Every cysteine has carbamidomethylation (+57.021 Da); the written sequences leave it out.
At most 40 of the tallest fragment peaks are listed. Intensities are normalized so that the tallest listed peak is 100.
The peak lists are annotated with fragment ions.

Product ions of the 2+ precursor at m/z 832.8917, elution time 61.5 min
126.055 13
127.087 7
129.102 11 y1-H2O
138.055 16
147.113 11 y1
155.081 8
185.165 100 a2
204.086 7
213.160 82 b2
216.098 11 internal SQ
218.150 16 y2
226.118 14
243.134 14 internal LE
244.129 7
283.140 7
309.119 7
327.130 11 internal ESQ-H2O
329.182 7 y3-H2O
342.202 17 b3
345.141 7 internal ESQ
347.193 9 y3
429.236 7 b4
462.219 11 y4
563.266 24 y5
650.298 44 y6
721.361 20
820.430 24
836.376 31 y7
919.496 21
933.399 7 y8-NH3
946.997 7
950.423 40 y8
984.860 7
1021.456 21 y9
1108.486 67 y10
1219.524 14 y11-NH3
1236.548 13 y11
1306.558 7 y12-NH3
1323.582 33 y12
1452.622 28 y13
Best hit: VLESQSANWSTDEAK (very high, 99%)
Molecular formula: C70H109N19O28
Calculated monoisotopic mass: 1663.7689 Da
Precursor mass error: -0.1 ppm
Matched intensity: 80%
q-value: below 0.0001
Neutral mass: 1663.769 Da
Order not fixed by the main ion series: V1-L2

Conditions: Label-free metaproteomics of stool microbes from healthy volunteers and ulcerative colitis patients, run in parallel with 16S rRNA sequencing, to find proteins differing between the groups. A subset of samples was also enriched with a biotinylated fluorophosphonate probe to profile active serine hydrolases. The sample: organism: human gut microbiota; material: fecal microbes (stool). Digested with trypsin. Instrument: Orbitrap Fusion; fragmentation: HCD.